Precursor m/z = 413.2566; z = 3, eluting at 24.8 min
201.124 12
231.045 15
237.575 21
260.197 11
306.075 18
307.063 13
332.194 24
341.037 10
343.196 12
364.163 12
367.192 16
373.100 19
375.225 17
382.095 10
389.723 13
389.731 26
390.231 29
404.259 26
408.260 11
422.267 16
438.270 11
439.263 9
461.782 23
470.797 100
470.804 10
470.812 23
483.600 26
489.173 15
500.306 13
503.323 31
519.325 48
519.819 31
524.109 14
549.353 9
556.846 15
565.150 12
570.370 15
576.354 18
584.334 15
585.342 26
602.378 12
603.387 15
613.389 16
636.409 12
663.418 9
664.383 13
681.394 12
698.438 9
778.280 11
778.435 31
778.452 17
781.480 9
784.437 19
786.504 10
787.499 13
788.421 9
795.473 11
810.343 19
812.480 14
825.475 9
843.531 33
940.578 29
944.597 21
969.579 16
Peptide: SLPPGLAVKDLK
Estimated probability: 99%
Modified residues: none
Molecular formula: C57H100N14O16
Monoisotopic mass: 1236.7442 Da
Mass error: +3.1 ppm
From protein: Large ribosomal subunit protein eL38 (Rpl38, Q9JJI8)
Position in protein: 59-70
Organism: Mus musculus
Measured neutral mass: 1236.748 Da
Assigned peaks: 201.12 [b2], 260.20 [y2], 343.20 [int(VKD)], 375.23 [y3], 422.27 [y8++], 438.27 [int(PGLAV)], 461.78 [y9-H2O++], 470.80 [y9++], 503.32 [y4], 519.33 [y10++], 602.38 [y5], 786.50 [y7], 843.53 [y8], 940.58 [y9]

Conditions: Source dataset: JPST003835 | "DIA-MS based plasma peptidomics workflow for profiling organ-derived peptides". This sample is of Mus musculus origin. Conditions of this sample: material: liver; extract: endogenous peptide extract. The samples were not digested with a protease. The spectra were recorded on timsTOF HT.